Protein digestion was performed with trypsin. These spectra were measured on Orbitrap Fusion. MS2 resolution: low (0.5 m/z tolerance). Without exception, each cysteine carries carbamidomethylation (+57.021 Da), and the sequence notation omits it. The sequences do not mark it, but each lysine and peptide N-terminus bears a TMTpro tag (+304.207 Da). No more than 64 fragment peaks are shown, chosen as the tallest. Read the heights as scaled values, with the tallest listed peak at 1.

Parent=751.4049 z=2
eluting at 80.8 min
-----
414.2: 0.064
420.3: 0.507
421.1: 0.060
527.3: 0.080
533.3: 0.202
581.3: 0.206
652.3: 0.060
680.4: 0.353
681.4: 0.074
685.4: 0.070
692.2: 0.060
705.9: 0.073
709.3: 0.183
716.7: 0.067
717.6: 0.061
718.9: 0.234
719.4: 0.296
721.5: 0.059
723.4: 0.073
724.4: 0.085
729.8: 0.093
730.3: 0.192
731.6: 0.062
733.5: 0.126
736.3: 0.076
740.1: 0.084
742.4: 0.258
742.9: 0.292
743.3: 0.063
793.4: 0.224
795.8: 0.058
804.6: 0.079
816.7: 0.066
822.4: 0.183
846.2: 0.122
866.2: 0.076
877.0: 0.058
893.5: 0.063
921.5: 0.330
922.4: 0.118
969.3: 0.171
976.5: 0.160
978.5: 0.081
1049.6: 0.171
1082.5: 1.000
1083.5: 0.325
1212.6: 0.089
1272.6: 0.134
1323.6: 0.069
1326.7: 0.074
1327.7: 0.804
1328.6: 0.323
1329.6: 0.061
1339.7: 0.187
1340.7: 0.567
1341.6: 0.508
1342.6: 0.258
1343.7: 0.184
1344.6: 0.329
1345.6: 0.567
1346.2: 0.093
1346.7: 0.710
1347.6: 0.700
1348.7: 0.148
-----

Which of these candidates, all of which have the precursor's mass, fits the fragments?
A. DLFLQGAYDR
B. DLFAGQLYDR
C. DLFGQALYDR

The answer is DLFLQGAYDR, option A. The matched b and y ions number 14 for A, 9 for B and 9 for C.

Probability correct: 0.99
What each peak is:
m/z 1082.5: y9
m/z 1327.7: b9
m/z 420.3: b1
m/z 680.4: b3
m/z 921.5: b5
m/z 1083.5: y9 M+1
m/z 1328.6: b9 M+1
m/z 742.4: parent-H2O++
m/z 793.4: b4
m/z 581.3: y5
m/z 533.3: b2
m/z 709.3: y6
m/z 822.4: y7
m/z 1049.6: b7
m/z 969.3: y8
m/z 922.4: b5 M+1
m/z 1212.6: b8
m/z 978.5: b6
m/z 681.4: b3 M+1
m/z 893.5: a5
m/z 421.1: b1 M+1
m/z 652.3: a3
m/z 692.2: y6-NH3